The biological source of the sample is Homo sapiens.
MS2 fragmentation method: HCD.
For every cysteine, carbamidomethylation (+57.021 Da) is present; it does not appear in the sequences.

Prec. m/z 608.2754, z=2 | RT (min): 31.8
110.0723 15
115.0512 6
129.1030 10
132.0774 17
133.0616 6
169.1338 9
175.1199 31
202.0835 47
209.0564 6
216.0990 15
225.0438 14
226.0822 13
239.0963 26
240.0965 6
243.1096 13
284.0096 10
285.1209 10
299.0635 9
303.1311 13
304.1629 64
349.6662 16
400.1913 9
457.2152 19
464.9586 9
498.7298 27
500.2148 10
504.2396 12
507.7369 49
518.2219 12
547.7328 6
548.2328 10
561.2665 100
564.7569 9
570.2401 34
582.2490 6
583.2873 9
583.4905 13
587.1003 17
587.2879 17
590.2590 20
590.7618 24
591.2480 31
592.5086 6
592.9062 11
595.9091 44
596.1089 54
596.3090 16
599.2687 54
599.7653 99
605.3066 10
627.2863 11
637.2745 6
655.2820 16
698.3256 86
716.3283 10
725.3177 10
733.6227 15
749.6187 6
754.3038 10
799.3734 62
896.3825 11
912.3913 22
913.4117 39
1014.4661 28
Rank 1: SNTNTHGAEER, 99%
Mods: none
Chemical formula: C46H74N18O21
Error: +7.1 ppm
Intensity explained: 63%
Backbone bonds with an ion: 9 of 10
Source protein: Probable methyltransferase-like protein 25 (METTL25, Q8N6Q8)
Order not fixed by the main ion series: A8-E9
Peak assignments: imm. H (110.0723), y1 (175.1199), b2 (202.0835), internal NT (216.0990), b3-H2O (285.1209), b3 (303.1311), y2 (304.1629), y6++ (349.6662), y7++ (400.1913), y8++ (457.2152), y9-H2O++ (498.7298), b5-H2O (500.2148), y4 (504.2396), y9++ (507.7369), b5 (518.2219), y5 (561.2665), y10++ (564.7569), prec-H2O++ (599.2687), prec-NH3++ (599.7653), a6 (627.2863), b6-H2O (637.2745), b6 (655.2820), y6 (698.3256), y7 (799.3734), y8-NH3 (896.3825), b9 (912.3913), y8 (913.4117), y9 (1014.4661)